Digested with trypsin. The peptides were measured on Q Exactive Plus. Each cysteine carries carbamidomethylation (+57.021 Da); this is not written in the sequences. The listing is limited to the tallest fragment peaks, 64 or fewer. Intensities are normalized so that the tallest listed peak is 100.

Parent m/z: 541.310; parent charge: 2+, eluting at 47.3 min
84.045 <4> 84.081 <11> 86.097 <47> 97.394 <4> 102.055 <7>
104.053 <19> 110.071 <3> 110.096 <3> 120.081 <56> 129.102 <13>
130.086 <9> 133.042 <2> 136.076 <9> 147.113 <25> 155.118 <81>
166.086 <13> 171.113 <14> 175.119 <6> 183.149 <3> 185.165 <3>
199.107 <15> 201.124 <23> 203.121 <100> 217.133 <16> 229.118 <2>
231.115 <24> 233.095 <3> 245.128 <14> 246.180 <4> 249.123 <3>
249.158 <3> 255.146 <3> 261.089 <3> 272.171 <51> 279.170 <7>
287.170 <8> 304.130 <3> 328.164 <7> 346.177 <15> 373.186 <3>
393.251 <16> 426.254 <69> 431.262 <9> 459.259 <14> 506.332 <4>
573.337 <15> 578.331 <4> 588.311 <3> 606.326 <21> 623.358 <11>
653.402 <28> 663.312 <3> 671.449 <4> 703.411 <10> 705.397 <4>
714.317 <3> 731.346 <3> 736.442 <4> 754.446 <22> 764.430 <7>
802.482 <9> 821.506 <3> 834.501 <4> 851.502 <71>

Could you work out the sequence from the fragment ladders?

Neutral precursor mass: 1080.605 Da, from m/z 541.310 at charge 2+.

y ladder, starting at 19.018 for water plus a proton, read from the C-terminus:
y1 147.113: +128.095 = K
y2 246.180: +99.067 = V
y3 393.251: +147.071 = F
y4 506.332: +113.081 = L/I
y5 653.402: +147.070 = F
y6 754.446: +101.044 = T
y7 851.502: +97.056 = P
Mass difference, last y ion to MH+: 230.11 = a gap, perhaps M + V

b series from the N-terminal end, starting value H+ (1.007):
b2 231.115: +230.108 = a gap, perhaps E + T, or M + V
b3 328.164: +97.049 = P

Putting the steps together: (230.108 Da)PTFLFVK. This is not a full sequence. Read L as L or I.

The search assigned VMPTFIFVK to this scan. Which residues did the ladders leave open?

VM accounts for the 230.108 gap (calc. 230.109).
The whole peptide comes to 1080.604 Da, against 1080.605 measured.

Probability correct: 0.99
Ion assignments: {"84.081": "immonium K-NH3", "86.097": "immonium L/I", "104.053": "immonium M", "120.081": "immonium F", "129.102": "y1-H2O", "130.086": "y1-NH3", "147.113": "y1", "171.113": "PT-CO internal", "199.107": "PT internal", "203.121": "a2", "231.115": "b2", "246.180": "y2", "249.123": "TF internal", "328.164": "b3", "346.177": "PTF internal", "393.251": "y3", "426.254": "y7++", "459.259": "PTFI internal", "506.332": "y4", "606.326": "PTFIF internal", "653.402": "y5", "705.397": "PTFIFV internal", "736.442": "y6-H2O", "754.446": "y6", "851.502": "y7"}